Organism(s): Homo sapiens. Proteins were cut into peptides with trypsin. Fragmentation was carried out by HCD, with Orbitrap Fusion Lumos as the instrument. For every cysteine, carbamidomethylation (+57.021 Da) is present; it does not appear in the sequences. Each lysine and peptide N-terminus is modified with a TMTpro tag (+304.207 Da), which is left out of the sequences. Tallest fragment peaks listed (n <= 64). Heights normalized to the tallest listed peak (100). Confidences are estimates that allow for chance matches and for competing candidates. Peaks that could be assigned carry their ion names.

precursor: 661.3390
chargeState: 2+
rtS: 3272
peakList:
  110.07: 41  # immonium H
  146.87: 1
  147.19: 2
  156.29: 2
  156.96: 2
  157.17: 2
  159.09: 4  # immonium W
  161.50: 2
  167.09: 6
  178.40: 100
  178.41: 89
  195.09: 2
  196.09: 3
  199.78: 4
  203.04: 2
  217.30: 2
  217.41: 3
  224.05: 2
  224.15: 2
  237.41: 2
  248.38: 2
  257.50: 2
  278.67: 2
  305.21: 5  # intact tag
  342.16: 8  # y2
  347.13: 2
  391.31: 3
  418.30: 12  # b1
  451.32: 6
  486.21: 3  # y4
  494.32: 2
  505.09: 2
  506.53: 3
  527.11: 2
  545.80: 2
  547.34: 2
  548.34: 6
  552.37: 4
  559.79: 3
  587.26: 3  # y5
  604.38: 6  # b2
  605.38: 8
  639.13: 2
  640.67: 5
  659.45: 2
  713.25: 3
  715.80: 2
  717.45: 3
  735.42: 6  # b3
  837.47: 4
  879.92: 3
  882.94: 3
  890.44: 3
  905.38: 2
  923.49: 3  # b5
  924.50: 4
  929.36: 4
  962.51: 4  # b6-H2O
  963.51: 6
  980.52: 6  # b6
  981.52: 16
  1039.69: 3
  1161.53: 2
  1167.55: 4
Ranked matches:
1. LWMTSGHW, moderate, 80%
Measured neutral mass: 1320.663 Da